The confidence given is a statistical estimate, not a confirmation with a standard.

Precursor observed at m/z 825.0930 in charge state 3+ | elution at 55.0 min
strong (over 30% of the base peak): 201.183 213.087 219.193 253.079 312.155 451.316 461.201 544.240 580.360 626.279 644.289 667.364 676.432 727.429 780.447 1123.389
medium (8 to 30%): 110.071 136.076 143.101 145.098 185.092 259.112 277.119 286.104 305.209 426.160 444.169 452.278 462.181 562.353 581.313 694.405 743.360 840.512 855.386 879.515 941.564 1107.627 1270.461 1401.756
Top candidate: SSESAVTVPDVPSFETLFEK[iTRAQ8plex]
Confidence: 90%
Mods: an iTRAQ 8-plex tag on K20; Mass error: -0.3 ppm; Share of listed intensity explained: 42%; Bond coverage: 7 of 19; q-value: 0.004; Measured neutral mass: 2472.257 Da; Residues the ladder does not order: S1-A5, V6-V11, P12-E15
Assignments: 451.316 is y_1, 580.360 is y_2, 727.429 is y_3, 840.512 is y_4, 941.564 is y_5, 1401.756 is y_9, 462.181 is b_5, 562.353 is y_2-H2O, 286.104 is b_3-H2O, 444.169 is b_5-H2O, 644.289 is b_7-H2O, 743.360 is b_8-H2O, 312.155 is VPD internal, 461.201 is PSFE internal

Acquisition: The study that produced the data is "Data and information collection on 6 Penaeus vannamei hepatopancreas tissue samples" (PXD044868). Material from Penaeus vannamei was analysed. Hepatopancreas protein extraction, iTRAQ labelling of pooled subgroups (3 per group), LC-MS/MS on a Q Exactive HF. Conditions of this sample: material: hepatopancreas; treatment: white spot syndrome virus infection; time: 12 h post infection. Digested with trypsin. Spectrometer: Q Exactive HF.